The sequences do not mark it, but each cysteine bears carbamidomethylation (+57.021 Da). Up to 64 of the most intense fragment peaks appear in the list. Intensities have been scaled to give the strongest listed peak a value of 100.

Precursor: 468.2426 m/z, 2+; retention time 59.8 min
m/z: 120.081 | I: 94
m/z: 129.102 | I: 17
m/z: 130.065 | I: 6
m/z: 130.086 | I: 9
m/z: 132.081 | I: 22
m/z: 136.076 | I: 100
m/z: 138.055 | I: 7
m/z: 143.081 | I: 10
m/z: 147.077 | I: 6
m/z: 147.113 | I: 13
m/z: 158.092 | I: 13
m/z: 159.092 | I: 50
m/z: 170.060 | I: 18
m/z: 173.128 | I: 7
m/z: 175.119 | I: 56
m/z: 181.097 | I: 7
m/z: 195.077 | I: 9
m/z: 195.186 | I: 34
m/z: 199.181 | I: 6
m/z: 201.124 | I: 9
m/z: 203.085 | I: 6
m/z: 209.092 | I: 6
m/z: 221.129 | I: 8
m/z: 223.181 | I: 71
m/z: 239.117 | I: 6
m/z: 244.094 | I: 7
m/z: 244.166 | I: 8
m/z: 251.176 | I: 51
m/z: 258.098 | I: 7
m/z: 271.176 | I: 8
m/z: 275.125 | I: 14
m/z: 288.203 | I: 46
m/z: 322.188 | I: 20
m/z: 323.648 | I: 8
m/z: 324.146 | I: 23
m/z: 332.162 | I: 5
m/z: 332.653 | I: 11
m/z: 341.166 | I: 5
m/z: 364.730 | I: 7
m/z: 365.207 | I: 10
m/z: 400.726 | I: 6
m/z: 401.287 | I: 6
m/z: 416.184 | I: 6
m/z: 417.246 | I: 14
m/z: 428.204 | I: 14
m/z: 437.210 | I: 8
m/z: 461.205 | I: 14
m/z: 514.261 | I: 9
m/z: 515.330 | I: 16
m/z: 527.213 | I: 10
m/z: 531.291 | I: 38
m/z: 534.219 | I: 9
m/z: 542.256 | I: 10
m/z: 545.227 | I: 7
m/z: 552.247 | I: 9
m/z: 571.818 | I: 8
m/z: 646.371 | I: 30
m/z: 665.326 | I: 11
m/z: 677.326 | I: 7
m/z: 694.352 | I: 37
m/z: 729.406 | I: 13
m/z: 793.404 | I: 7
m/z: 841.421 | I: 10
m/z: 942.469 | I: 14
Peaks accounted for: y1 = 175.119; y2 = 288.203; y3 = 401.287; y4 = 515.330; y5 = 646.371; y6 = 793.404; b2 = 143.081; y1-17 = 158.092; y2-17 = 271.176; y6-64 = 729.406
Suggested sequence: AAM(ox)MNLLR (prob. 0.95)
Chemical formula: C38H70N12O11S2; Calculated monoisotopic mass: 934.4728 Da; Precursor mass error: -2.3 ppm; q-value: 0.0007; From protein: Inhibitor of nuclear factor kappa-B kinase subunit beta (IKBKB, O14920); Residues: 453-460; Taxon: Homo sapiens; Residues the ladder does not order: none

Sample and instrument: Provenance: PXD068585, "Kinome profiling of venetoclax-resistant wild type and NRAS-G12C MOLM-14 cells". Biological source: Homo sapiens. Sample conditions: strain: MOLM-14; material: cells; genotype: NRAS G12C; extract: multiplexed kinase inhibitor bead enrichment. Protein cleavage by trypsin. Acquired on Q Exactive HF with HCD.